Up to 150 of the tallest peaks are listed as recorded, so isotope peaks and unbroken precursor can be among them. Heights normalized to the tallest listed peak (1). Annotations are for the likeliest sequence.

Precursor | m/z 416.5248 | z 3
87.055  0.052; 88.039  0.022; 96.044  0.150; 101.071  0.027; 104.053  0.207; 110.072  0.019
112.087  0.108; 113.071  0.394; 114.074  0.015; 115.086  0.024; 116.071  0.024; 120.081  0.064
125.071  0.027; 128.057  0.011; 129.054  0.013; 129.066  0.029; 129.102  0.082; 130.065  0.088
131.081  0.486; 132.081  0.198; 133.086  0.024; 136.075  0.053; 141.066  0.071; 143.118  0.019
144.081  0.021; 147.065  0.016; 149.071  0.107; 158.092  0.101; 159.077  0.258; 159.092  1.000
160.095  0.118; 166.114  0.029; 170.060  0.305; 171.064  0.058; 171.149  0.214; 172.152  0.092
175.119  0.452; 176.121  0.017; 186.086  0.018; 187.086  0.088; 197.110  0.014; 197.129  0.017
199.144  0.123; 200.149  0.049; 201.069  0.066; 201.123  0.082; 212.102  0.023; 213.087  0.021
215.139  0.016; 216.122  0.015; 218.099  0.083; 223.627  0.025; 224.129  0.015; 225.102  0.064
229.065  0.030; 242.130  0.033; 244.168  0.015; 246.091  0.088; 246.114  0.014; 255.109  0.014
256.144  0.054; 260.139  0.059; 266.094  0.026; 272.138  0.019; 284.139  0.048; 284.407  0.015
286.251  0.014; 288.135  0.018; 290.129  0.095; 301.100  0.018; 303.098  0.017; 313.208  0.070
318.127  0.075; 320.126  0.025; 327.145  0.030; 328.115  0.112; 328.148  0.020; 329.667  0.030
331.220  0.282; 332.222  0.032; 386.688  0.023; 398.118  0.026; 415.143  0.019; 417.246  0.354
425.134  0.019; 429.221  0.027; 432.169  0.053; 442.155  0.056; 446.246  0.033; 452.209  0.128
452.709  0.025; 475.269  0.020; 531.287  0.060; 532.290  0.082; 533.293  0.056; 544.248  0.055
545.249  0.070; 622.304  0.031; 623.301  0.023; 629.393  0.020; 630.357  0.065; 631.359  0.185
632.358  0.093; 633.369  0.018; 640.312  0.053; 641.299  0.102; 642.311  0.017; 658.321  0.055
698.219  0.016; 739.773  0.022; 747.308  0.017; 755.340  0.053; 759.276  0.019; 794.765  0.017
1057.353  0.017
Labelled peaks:
mz,ion
175.119,y1 +R
331.220,y2 +R
166.114,y2^2
446.246,y3 +D
223.627,y3^2
658.321,y5 +PD
329.667,y5^2
386.688,y6^2 +N
452.209,y7^2 +M
545.249,y8^2 +W
159.077,b2 +GT
158.092,y1-NH3
313.208,y2-H2O
429.221,y3-NH3
544.248,y4-NH3
272.138,y4-H2O^2
640.312,y5-H2O
641.299,y5-NH3
755.340,y6-NH3
141.066,b2-H2O
327.145,b3-H2O
131.081,a2
212.102,int. NP
213.087,int. PD
246.091,int. MN
260.139,int. TW-CO
288.135,int. TW
318.127,int. WM
328.115,int. PDD
432.169,int. WMN
442.155,int. NPDD
87.055,imm(N)
88.039,imm(D)
104.053,imm(M)
112.087,imm(R-NH3)
159.092,imm(W)
160.095,imm(W) iso1
176.121,y1 iso1
224.129,y3^2 iso1
332.222,y2 iso1
452.709,y7^2 iso1
Candidate: GTWMNPDDRR
Certainty: very high
Chemical formula: C51H78N18O17S | Calculated mass: 1246.5513 Da | Error: +1.0 ppm | Share of listed intensity explained: 51% | Bonds covered: 7 of 9

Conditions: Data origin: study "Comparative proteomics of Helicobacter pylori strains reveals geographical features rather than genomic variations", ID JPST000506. Sample details: organism: Helicobacter pylori. Enzymatic digestion was performed using trypsin.